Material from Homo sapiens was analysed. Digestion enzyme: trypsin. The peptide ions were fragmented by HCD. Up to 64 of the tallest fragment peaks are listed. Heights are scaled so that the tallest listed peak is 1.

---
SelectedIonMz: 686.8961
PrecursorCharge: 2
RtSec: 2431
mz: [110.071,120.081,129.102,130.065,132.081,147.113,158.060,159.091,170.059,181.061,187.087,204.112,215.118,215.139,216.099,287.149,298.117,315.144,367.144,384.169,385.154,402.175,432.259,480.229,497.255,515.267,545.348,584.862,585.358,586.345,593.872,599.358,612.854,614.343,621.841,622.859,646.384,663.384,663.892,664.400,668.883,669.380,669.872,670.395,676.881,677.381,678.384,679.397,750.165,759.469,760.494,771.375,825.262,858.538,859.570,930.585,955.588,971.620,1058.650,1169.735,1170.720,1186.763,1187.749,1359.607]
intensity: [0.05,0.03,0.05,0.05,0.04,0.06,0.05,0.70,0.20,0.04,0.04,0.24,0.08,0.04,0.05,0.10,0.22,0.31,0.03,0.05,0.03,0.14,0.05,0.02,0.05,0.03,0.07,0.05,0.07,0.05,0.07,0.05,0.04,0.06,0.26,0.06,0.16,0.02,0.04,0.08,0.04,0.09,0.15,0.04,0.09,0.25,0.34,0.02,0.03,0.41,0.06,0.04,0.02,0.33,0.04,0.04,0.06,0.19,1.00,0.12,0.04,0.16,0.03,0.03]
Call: WQSLVLTIREK
Posterior probability: 99%
Theoretical neutral mass: 1371.7874 Da | Precursor error: -7.1 ppm | Matched intensity: 59% | Protein match: CDK5 regulatory subunit-associated protein 3 (CDK5RAP3, Q96JB5) | Residues: 30-40 | Measured neutral mass: 1371.778 Da
Fragment matches:
147.113 y1 +K
432.259 y3 +RE
545.348 y4 +I
646.384 y5 +T
759.469 y6 +L
858.538 y7 +V
971.620 y8 +L
1058.650 y9 +S
315.144 b2 +WQ
402.175 b3 +S
515.267 b4 +L
129.102 y1-H2O
584.862 y10-H2O 2+
298.117 b2-NH3
384.169 b3-H2O
385.154 b3-NH3
497.255 b4-H2O
287.149 a2
678.384 parent-NH3 2+
215.139 int. LT
159.091 immonium W